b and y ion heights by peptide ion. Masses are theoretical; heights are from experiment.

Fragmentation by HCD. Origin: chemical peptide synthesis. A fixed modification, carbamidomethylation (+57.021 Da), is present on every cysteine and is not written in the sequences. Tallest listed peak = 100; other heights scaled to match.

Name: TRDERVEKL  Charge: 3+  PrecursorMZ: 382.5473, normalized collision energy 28
132.102	49	y1
258.156	17	b2
260.197	5	y2
322.708	4	y5^2+
329.667	19	b5^2+
373.183	93	b3
379.201	15	b6^2+
387.229	39	y6^2+
443.723	74	b7^2+
444.743	11	y7^2+
502.226	6	b4
507.770	100	b8^2+

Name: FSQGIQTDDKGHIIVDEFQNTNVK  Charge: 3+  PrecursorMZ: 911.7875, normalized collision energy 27
147.113	14	y1
235.108	14	b2
246.181	7	y2
360.224	7	y3
363.166	14	b3
420.188	43	b4
461.272	14	y4
533.272	36	b5
575.315	21	y5
597.293	14	y10^2+
657.807	93	b12^2+
661.330	7	b6
703.373	21	y6
714.349	93	b13^2+
762.378	14	b7
770.891	64	b14^2+
807.418	7	y14^2+
820.426	50	b15^2+
850.442	36	y7
871.465	29	y15^2+
877.405	7	b8
877.939	21	b16^2+
928.979	14	y16^2+
942.460	14	b17^2+
979.484	43	y8
986.492	29	y17^2+
992.432	7	b9
1015.995	7	b18^2+
1037.016	57	y18^2+
1080.024	14	b19^2+
1094.511	86	y9
1101.045	79	y19^2+
1137.045	7	b20^2+
1157.587	29	y20^2+
1186.098	100	y21^2+
1193.580	93	y10
1244.591	7	b22^2+
1293.643	7	y23^2+
1294.125	14	b23^2+
1306.664	79	y11
1419.748	21	y12

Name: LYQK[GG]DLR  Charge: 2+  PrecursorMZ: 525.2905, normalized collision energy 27
175.119	9	y1
277.155	26	b2
288.203	57	y2
387.217	24	y5^2+
403.230	14	y3
405.213	8	b3
468.749	49	y6^2+
645.368	40	y4
647.351	4	b4
762.378	18	b5
773.426	100	y5
875.462	3	b6
936.490	21	y6

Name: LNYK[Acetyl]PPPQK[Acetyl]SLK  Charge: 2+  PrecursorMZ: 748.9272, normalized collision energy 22
228.134	5	b2
391.198	6	b3
468.779	5	y8^2+
553.832	7	y9^2+
561.303	42	b4
635.364	12	y10^2+
658.356	2	b5
692.385	1	y11^2+
742.446	1	y6
839.499	7	y7
936.551	100	y8
1106.657	3	y9
1269.720	1	y10

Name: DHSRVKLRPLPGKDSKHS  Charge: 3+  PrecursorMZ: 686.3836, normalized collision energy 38
106.050	4	y1
243.109	96	y2
253.093	27	b2
371.204	4	y3
458.236	9	y4
496.226	3	b4
496.791	18	b8^2+
573.263	2	y5
601.859	4	b10^2+
742.944	36	b13^2+
800.458	46	b14^2+
836.474	3	b7
843.974	17	b15^2+
855.432	8	y8
908.021	100	b16^2+
1065.569	3	y10